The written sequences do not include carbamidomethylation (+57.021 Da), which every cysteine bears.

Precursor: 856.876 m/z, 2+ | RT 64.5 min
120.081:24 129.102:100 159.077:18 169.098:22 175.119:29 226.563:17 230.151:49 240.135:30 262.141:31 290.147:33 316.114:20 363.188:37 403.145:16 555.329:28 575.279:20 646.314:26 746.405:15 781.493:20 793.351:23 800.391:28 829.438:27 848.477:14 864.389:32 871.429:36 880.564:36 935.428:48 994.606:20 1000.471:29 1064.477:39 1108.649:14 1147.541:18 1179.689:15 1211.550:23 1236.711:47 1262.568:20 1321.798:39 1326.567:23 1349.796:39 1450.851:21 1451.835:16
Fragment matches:
a3	230.151
y9	935.428
y10	1064.477
y9-CH4SO	871.429
y2	290.147
y8	864.389
b3-H2O	240.135
y1	175.119
y10-CH4SO	1000.471
y8-CH4SO	800.391
y6	646.314
immonium F	120.081
y12	1326.567
y7	793.351
y11	1211.550
b2-H2O	169.098
y5	575.279
y12-CH4SO	1262.568
internal-AED	316.114
y11-CH4SO	1147.541
internal-SAED	403.145
Best match: VSAEDFEAAM[Oxidation]AGLDDR (0.99)
Elemental formula: C70H109N19O29S
Calculated mass: 1711.7359 Da
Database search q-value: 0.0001
Source protein: S-layer protein (Ferpe_1923, H9UEM9)
Residues: 282-297
Species: Fervidobacterium pennivorans
Precursor neutral mass: 1711.737 Da

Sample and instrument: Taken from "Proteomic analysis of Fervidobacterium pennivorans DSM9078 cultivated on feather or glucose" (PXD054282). organism=Fervidobacterium pennivorans DSM 9078. Sample details: strain: DSM 9078; genome: CP003260. The enzyme used for digestion was trypsin. Instrument | Orbitrap Exploris 480.